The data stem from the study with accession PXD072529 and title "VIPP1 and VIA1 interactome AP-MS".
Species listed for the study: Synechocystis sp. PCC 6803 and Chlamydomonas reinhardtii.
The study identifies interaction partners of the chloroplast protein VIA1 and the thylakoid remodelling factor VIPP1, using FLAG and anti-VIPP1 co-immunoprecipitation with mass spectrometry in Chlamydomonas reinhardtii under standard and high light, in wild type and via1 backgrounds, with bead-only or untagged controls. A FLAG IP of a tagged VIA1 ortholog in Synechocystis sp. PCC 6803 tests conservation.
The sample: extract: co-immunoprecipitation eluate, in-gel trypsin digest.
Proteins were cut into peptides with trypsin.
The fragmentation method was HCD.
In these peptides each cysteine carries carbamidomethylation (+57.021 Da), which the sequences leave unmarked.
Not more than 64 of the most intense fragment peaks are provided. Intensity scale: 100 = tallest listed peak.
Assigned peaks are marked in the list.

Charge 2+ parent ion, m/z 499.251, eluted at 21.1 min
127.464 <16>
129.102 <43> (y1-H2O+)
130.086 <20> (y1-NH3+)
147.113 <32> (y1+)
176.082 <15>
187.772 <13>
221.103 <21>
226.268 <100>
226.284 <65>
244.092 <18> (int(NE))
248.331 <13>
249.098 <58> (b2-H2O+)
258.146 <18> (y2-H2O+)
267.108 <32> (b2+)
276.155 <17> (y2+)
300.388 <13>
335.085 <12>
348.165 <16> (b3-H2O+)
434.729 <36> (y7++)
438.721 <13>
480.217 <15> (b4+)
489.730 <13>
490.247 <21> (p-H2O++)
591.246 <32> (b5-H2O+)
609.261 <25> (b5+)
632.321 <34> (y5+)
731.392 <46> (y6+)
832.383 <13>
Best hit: EHVNEIEK
How sure: 0.99
Mods: none; Formula: C42H68N12O16; Share of listed intensity explained: 60%; Cleavages seen: 7 of 7; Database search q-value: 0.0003; From protein: Glucose-6-phosphate isomerase (CHLRE_03g175400v5, A8IE23); Taxon: Chlamydomonas reinhardtii; Observed mass: 996.487 Da